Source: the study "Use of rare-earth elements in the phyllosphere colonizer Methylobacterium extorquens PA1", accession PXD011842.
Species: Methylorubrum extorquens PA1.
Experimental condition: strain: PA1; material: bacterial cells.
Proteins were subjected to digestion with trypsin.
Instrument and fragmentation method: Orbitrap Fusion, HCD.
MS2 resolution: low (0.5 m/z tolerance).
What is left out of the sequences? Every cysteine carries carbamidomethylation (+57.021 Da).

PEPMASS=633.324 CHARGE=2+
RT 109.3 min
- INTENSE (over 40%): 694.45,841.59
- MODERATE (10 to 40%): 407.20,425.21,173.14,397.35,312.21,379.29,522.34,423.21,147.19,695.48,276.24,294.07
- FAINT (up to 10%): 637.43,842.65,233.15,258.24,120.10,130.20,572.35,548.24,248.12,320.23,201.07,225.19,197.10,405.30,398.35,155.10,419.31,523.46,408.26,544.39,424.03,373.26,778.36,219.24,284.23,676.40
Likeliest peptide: (pyro)-QLSLFGDVFEK (prob. 99%)
PTMs: cyclisation to pyroglutamate on the N-terminus
Molecular formula: C60H88N12O18
Calculated mass: 1264.6340 Da
Share of listed intensity explained: 82%
Cleavages seen: 9 of 10
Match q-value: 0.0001
Measured neutral mass: 1264.633 Da
Stretches of unproven order: Q1-L2
Fragment matches: 120.10 -> F immonium, 130.20 -> y1-NH3, 147.19 -> y1, 197.10 -> a2, 225.19 -> b2, 258.24 -> y2-H2O, 276.24 -> y2, 284.23 -> a3, 294.07 -> b3-H2O, 312.21 -> b3, 397.35 -> a4, 405.30 -> y3-H2O, 407.20 -> b4-H2O, 423.21 -> y3, 424.03 -> y3 13C, 425.21 -> b4, 522.34 -> y4, 523.46 -> y4 13C, 544.39 -> a5, 572.35 -> b5, 637.43 -> y5, 676.40 -> y6-H2O, 694.45 -> y6, 695.48 -> y6 13C, 841.59 -> y7, 842.65 -> y7 13C